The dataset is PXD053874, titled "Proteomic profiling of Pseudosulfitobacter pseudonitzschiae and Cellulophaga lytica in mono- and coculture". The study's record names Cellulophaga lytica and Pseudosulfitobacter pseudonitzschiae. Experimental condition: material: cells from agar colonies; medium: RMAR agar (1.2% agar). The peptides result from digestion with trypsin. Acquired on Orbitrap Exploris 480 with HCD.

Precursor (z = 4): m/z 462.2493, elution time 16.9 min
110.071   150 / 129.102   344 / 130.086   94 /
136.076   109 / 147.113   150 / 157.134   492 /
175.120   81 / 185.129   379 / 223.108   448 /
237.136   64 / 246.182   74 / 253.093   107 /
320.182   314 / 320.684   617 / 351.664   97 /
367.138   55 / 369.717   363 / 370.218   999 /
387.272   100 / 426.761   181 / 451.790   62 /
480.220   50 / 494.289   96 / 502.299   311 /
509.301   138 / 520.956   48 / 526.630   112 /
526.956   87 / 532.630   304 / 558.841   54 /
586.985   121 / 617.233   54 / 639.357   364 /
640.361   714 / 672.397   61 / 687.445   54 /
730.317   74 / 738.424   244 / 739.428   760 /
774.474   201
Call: SYDHNLVDKSAEKIVK [0.99]
Modifications: none | Molecular formula: C81H132N22O27 | Theoretical neutral mass: 1844.9632 Da | Precursor mass error: +2.6 ppm | Intensity explained: 30% | Protein match: Small ribosomal subunit protein uS10 (rpsJ, F0REZ1) | Location: 11-26 | Precursor neutral mass: 1844.968 Da | Order not fixed by the main ion series: A11-I14
Interpreted peaks:
147.113 y1
246.182 y2
687.445 y6
774.474 y7
451.790 y8++
509.301 y9++
558.841 y10++
672.397 y12++
494.289 y13+++
532.630 y14+++
586.985 y15+++
617.233 b5
730.317 b6
129.102 y1-H2O
130.086 y1-NH3
223.108 a2
367.138 int(DHN)
480.220 int(DHNL)
110.071 Imm-H
136.076 Imm-Y
Another precursor seems to contribute: AIVHDVLR [z=2] - y1 175.120, b2 185.129, y3 387.272, y4 502.299, y5 639.357, y6 738.424